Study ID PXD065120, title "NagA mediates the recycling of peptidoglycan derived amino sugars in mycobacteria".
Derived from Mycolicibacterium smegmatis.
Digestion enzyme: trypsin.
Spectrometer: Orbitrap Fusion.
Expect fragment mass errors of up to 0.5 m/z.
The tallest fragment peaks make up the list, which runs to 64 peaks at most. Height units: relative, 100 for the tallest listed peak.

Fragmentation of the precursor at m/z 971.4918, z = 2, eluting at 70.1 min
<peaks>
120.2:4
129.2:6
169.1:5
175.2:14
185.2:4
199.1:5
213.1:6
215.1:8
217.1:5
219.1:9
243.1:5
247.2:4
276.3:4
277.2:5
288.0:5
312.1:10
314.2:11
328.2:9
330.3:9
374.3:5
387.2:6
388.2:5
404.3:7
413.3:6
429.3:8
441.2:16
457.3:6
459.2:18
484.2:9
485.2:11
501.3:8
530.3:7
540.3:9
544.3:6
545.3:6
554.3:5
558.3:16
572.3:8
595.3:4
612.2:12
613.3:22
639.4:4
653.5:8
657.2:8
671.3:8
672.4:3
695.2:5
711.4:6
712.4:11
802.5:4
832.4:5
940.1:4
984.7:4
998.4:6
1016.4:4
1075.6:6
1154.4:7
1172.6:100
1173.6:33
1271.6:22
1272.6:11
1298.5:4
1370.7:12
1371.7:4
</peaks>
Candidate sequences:
1) IEDTLVVPGGESAEGVVDR (99%)
Modified residues: none
Calculated monoisotopic mass: 1940.9691 Da
Protein match: Cytoplasmic peptidase PepQ (pepQ, I7FL25)
Residues: 337-355
Labelled peaks: 175.2 = y1, 545.3 = y5, 832.4 = y8, 1075.6 = y11, 1172.6 = y12, 1271.6 = y13, 1370.7 = y14, 243.1 = b2, 459.2 = b4, 572.3 = b5, 671.3 = b6, 441.2 = b4-H2O, 554.3 = b5-H2O, 653.5 = b6-H2O, 215.1 = a2, 330.3 = a3, 544.3 = a5, 672.4 = b6 isotope, 1173.6 = y12 isotope, 1272.6 = y13 isotope, 1371.7 = y14 isotope